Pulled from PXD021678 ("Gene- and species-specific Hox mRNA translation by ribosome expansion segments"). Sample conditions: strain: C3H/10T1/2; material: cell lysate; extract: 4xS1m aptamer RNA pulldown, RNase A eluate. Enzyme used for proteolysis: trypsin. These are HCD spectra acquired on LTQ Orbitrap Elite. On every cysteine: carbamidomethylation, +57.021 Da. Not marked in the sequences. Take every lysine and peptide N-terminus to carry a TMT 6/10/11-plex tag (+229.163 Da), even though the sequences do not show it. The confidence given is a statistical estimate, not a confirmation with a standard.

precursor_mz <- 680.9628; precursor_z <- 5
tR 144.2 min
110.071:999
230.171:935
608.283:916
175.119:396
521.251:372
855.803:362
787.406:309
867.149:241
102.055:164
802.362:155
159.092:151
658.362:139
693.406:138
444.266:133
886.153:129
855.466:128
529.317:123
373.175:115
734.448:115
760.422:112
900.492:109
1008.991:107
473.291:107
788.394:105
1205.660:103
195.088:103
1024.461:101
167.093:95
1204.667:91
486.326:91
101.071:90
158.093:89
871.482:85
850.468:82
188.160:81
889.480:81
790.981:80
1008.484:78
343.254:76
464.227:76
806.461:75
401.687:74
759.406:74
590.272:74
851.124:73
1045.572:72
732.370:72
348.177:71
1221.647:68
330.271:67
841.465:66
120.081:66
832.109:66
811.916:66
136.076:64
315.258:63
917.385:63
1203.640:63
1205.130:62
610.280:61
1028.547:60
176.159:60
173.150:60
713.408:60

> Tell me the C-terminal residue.
Arginine [R].

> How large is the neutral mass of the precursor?
It is 3399.778 Da, since (m/z − 1.00728) × 5 gives that value.

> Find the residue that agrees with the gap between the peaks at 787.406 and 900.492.
The match is leucine or isoleucine (L/I): gap 113.086, residue mass 113.084.

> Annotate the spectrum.
- y1 +R, 175.119
- y4 +SMA, 464.227
- y5 +G, 521.251
- y6 +S, 608.283
- y7++ +H, 373.175
- y8 +G, 802.362
- y8++, 401.687
- y9 +D, 917.385
- y16++, 1008.484
- b1 +I, 343.254
- b3 +GE, 529.317
- b4 +E, 658.362
- b5 +E, 787.406
- b6 +I, 900.492
- b7 +Q, 1028.547
- b8++ +K, 693.406
- b10++ +PE, 806.461
- b16+++, 867.149
- b17+++ +G, 886.153
- y1-NH3, 158.093
- y6-H2O, 590.272
- a1, 315.258
- a5, 759.406
- internal GH-CO, 167.093
- internal GH, 195.088
- internal QK, 486.326
- internal KPEE, 713.408
- imm(Q), 101.071
- imm(E), 102.055
- imm(H), 110.071
- imm(W), 159.092
- intact tag, 230.171
- y16++ isotope, 1008.991

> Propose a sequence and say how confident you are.
* IGEEEIQKPEEKVTWDGHSGSMAR, 99%

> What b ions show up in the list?
b1, b3, b4, b5, b6, b7, b8, b10, b16 and b17.

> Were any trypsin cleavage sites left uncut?
Total missed: 1 (after K12).